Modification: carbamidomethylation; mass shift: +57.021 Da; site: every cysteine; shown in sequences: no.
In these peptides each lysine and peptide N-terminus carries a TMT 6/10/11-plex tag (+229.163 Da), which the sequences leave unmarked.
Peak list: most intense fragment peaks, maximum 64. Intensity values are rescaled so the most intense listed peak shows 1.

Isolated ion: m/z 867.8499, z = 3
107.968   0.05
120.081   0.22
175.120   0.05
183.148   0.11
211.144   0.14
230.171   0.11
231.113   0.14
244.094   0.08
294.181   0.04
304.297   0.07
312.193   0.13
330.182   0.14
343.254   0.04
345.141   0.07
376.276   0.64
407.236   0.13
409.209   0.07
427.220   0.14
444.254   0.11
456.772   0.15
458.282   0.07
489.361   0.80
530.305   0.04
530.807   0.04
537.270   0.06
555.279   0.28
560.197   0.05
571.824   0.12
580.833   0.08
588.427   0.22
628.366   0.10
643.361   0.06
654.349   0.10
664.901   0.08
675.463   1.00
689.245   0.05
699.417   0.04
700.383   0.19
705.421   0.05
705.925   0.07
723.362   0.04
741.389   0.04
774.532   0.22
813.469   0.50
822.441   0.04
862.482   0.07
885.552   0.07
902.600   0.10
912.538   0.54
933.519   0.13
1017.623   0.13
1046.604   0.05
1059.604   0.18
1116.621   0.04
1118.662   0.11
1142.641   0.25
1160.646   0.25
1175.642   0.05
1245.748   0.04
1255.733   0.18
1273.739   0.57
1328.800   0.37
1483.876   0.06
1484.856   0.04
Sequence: LN(+0.98)GQGLVFTLPLTDQVSVIK
Confidence: 98%
Mods: deamidation on N2
Molecular formula: C114[13C]8H203N25[15N]2O34
Precursor error: +3.2 ppm
Cleavages seen: 16 of 19
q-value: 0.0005
Source protein: Splicing factor 3A subunit 1 (Sf3a1, D3ZQM0)
Protein positions: 720-739
Order not fixed by the main ion series: G3-Q4, P11-L12, D14-Q15
Ion assignments:
376.276,y1
489.361,y2
588.427,y3
675.463,y4
774.532,y5
1017.623,y7
1118.662,y8
1328.800,y10
664.901,y10 2+
343.254,b1
458.282,b2
643.361,b4
700.383,b5
813.469,b6
912.538,b7
1059.604,b8
1160.646,b9
1273.739,b10
1483.876,b12
1142.641,b9-H2O
1255.733,b10-H2O
1245.748,a10
183.148,int(LP-CO)
211.144,int(LP)
244.094,int(DQ)
294.181,int(TLP-H2O)
312.193,int(TLP)
345.141,int(TDQ)
427.220,int(PLTD)
555.279,int(PLTDQ)
654.349,int(PLTDQV)
120.081,Imm-F
230.171,cleaved tag

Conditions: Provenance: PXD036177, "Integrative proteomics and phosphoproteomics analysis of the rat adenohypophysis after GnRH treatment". Species of origin: Rattus norvegicus. Conditions of this sample: material: adenohypophysis; multiplexed conditions: negative control and GnRH (gonadorelin) treated. Digestion protease: trypsin. Acquisition: HCD on Q Exactive HF.